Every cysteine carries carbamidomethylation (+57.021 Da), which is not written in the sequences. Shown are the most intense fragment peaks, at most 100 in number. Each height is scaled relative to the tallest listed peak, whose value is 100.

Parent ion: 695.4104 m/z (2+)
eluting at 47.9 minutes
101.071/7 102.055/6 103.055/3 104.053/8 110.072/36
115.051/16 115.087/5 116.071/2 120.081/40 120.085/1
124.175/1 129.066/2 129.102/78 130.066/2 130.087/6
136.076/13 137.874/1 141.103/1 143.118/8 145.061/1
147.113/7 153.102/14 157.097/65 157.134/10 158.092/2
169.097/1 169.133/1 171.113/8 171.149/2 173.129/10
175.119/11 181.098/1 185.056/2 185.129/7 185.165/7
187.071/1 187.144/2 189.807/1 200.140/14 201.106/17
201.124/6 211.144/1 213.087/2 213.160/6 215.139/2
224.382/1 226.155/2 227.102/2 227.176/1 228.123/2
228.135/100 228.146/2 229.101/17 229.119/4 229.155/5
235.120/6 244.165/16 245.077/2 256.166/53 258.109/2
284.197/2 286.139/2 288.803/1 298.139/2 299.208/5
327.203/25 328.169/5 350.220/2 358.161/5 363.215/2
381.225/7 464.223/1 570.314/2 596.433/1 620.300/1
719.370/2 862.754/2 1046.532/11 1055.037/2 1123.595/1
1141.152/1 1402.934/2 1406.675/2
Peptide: (carb)-IVAIDEIIVHPK
Reliability: probable, 90%
Mods: carbamylation on the N-terminus
Elemental formula: C64H108N16O18
Theoretical neutral mass: 1388.8028 Da
Share of listed intensity explained: 52%
Cleavages seen: 6 of 11
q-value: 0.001
Measured neutral mass: 1388.806 Da
Residues the ladder does not order: I4-V9
Labelled peaks:
- a_1, 129.10
- b_1, 157.10
- b_2, 256.17
- Imm-H, 110.07
- b_3, 327.20
- y_2, 244.17
- int. AI-CO, 157.13
- int. VA-CO, 143.12
- int. VA, 171.11
- int. IV-CO, 185.17
- y_1, 147.11
- int. AI, 185.13
- y_3, 381.23
- y_1-NH3, 130.09
- int. IV, 213.16
- int. ID-CO, 201.12
- int. HP, 235.12
- Imm-E, 102.06
- a_3, 299.21
- int. IDE, 358.16
- int. ID, 229.12
- int. DE, 245.08
- y_2-H2O, 226.16
- int. IVH, 350.22
- y_3-H2O, 363.22
- int. VAI, 284.20
- int. II, 227.18

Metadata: The proteins underwent trypsin digestion. Fragmentation: HCD; instrument: Q Exactive.